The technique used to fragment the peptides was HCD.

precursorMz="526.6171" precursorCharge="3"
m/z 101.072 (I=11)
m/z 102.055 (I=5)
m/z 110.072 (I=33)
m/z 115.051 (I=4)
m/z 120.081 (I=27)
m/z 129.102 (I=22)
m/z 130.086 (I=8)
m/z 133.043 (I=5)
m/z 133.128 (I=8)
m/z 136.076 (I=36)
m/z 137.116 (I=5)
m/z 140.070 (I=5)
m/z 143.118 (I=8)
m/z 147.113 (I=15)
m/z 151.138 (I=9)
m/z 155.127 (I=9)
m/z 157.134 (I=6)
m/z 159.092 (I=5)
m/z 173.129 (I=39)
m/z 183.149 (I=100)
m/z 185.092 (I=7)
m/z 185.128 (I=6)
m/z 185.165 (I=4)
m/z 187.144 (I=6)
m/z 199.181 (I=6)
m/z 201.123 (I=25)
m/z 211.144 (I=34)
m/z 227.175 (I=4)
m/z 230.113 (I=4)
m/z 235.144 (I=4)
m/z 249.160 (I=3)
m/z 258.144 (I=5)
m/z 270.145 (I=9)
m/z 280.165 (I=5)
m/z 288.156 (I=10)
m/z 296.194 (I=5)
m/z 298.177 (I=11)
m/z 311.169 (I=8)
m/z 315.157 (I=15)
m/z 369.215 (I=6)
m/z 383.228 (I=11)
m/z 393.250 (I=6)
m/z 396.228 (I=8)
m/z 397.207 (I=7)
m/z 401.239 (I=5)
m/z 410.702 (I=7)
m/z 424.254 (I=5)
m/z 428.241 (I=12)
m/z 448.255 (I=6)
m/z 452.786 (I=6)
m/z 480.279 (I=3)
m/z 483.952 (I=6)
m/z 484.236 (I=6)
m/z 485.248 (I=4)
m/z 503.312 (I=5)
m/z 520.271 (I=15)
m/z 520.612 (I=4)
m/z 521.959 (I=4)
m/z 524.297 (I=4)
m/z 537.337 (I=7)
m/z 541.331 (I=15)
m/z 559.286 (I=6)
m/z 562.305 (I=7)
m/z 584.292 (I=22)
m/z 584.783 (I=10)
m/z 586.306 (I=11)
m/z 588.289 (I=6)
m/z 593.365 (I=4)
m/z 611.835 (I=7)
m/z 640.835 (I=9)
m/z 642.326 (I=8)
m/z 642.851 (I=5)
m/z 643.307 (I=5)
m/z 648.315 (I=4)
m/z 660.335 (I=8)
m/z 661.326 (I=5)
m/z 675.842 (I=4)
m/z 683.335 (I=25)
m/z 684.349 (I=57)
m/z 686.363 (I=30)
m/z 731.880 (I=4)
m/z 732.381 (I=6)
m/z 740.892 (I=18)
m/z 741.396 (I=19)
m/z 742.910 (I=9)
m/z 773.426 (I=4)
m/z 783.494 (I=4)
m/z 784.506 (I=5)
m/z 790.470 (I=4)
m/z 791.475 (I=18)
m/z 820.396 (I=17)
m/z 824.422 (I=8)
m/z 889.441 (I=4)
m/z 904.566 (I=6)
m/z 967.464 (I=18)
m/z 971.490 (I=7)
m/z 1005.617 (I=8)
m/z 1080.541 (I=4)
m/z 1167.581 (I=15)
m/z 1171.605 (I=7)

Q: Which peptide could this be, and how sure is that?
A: PLSISIFHYGTSQK
Estimated probability: 0.99

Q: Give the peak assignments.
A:
183.15  a2
684.35  y12^2+
173.13  int. LS-28
136.08  imm. Y
211.14  b2
110.07  imm. H
120.08  imm. F
201.12  int. LS
683.34  y6
129.10  y1-18
584.29  y10^2+
741.40  y13^2+ isotope
967.46  y8
740.89  y13^2+
820.40  y7
147.11  y1
520.27  y5
1167.58  y10
101.07  imm. Q
298.18  b3
288.16  int. SIS
270.15  int. SIS-18
640.84  y11^2+
130.09  y1-17
410.70  y7^2+
448.26  b8^2+
732.38  y13-17^2+
484.24  y8^2+
393.25  b4-18
280.17  b3-18
401.24  int. LSIS
258.14  y2-17
520.61  prec-18^3+
675.84  y12-17^2+
485.25  int. SIFH
593.37  b6-18
1080.54  y9
480.28  b5-18

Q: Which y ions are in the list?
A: y1, y5, y6, y7, y8, y9, y10, y11, y12 and y13.